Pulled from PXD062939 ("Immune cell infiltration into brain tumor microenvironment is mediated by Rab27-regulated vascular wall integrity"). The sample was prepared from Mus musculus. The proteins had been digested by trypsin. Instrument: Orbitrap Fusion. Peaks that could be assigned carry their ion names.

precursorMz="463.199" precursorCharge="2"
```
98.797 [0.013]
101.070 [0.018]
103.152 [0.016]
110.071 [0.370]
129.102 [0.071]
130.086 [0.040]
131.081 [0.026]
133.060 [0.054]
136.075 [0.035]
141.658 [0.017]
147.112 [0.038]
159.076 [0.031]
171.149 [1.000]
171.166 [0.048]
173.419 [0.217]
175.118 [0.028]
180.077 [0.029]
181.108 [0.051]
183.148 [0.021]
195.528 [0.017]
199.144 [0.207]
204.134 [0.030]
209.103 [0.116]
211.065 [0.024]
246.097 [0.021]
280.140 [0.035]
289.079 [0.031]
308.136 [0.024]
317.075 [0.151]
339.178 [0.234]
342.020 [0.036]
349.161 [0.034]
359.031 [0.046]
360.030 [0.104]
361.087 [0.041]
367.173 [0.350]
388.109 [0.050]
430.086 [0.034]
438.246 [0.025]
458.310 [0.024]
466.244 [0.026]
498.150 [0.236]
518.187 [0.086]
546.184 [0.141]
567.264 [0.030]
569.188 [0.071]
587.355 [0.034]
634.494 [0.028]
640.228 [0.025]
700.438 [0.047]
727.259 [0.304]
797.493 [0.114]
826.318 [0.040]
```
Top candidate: unassigned
Observed mass: 924.383 Da